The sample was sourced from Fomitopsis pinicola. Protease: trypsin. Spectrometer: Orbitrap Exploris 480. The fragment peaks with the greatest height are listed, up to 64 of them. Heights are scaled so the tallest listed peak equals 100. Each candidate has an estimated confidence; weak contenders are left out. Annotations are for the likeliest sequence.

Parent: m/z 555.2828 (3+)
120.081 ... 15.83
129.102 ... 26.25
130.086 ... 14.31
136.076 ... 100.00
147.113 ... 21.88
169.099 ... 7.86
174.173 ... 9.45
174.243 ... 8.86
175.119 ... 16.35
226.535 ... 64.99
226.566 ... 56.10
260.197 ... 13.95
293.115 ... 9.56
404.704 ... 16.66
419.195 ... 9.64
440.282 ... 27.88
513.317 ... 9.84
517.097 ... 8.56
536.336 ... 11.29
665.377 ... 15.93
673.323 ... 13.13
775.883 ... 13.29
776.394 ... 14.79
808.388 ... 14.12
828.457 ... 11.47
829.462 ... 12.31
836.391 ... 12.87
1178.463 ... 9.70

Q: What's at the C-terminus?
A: Lysine, K.

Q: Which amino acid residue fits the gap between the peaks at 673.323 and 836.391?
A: The gap comes to 163.068. The residue that fits is tyrosine (Y), residue mass 163.063.

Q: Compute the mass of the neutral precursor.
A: 1662.827 Da, where the mass equals 3 times (m/z − 1.00728).

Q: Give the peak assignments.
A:
y1-18: 129.102
y1-17: 130.086
imm Y: 136.076
y1: 147.113
y2: 260.197
internal YE: 293.115
y4: 536.336
y5: 665.377
b7: 673.323
y13^2: 775.883
y6: 828.457
b8: 836.391

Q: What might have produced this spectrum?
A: LGSRGDSYYEYLLK
Confidence: 0.99
Alternatives: none

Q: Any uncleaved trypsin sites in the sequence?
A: Yes: after R4 (1 in all).

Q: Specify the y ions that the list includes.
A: y1, y2, y4, y5, y6 and y13.

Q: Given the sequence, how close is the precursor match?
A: Since the calculated m/z is 555.2824, the error works out to +0.7 ppm.